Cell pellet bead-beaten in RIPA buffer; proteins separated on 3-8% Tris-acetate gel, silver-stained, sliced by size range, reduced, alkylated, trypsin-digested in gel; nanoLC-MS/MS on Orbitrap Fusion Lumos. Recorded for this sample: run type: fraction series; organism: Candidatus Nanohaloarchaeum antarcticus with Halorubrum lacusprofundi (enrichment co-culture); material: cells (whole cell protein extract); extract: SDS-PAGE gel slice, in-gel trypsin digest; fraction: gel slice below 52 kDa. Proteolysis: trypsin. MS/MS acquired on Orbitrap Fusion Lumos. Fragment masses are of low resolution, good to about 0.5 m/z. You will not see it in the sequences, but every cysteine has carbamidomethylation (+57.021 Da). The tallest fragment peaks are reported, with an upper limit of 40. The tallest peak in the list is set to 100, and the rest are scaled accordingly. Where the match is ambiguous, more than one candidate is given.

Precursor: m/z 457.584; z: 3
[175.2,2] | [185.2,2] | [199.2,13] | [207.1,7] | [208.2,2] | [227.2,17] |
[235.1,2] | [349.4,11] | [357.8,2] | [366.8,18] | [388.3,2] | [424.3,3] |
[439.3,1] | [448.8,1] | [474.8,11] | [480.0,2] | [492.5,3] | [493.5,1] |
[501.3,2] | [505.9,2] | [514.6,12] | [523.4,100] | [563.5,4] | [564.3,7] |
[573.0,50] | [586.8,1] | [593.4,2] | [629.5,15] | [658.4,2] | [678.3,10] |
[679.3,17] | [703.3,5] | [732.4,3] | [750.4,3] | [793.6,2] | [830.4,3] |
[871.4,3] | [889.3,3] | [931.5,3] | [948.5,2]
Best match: ILVPTDGSAEGRR [secure, 99%]
Modifications: none | Share of listed intensity explained: 75% | Backbone bonds with an ion: 8 of 12 | Observed mass: 1369.730 Da | Order not shown by the fragments: G7-E10, G11-R12
Peaks accounted for:
ion	m/z
y1	175.2
y7	732.4
y7++	366.8
y8++	424.3
y9	948.5
y9++	474.8
y10++	523.4
y11++	573.0
y12++	629.5
b2	227.2
b10++	492.5
y8-NH3	830.4
y9-NH3	931.5
b7-H2O	678.3
a2	199.2
y10-H2O++ or y10-NH3++	514.6